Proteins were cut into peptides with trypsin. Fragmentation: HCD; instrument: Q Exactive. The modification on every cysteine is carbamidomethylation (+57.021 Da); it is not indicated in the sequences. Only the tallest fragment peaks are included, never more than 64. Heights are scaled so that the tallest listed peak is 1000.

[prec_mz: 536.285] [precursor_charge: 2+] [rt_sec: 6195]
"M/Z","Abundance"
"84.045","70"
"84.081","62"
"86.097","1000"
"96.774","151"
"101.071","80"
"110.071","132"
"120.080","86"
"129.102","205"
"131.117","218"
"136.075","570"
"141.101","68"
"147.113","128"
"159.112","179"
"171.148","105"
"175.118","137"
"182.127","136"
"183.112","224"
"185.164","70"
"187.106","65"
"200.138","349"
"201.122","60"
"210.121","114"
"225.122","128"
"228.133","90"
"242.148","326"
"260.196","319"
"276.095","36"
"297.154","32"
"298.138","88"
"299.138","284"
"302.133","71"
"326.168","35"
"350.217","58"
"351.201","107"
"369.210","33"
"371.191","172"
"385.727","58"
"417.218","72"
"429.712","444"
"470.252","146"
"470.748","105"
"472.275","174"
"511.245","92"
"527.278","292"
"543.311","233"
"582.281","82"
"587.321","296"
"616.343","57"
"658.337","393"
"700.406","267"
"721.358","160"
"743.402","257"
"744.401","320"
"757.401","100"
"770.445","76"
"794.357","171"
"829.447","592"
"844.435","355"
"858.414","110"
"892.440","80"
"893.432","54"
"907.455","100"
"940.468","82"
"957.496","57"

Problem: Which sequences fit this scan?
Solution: QVSVDAPDIK
Confidence in the match: secure
Lower-ranked matches: none close

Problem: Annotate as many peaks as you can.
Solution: y1+ (147.113), y2+ (260.196), y4+ (472.275), y5+ (543.311), y6+ (658.337), y7+ (757.401), y8+ (844.435), b2+ (228.133), y1-H2O+ (129.102), b2-H2O+ (210.121), b3-H2O+ (297.154), b3-NH3+ (298.138), b5-H2O+ (511.245), b6-H2O+ (582.281), b8-H2O+ (794.357), b9-H2O+ (907.455), a1+ (101.071), a2+ (200.138), parent-H2O++ (527.278), internal SVD (302.133), internal PDI (326.168), Q-NH3 immonium (84.045), K-NH3 immonium (84.081), L/I immonium (86.097)

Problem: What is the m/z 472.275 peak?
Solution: The ion observed at m/z 472.275 is y4+. It represents the last 4 residues (PDIK), charge 1+.

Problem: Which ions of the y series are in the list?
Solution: y1, y2, y4, y5, y6, y7 and y8.

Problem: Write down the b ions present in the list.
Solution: b2.

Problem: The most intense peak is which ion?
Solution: The peak at m/z 86.097 is the ion L/I immonium, which here means the immonium ion of leucine or isoleucine.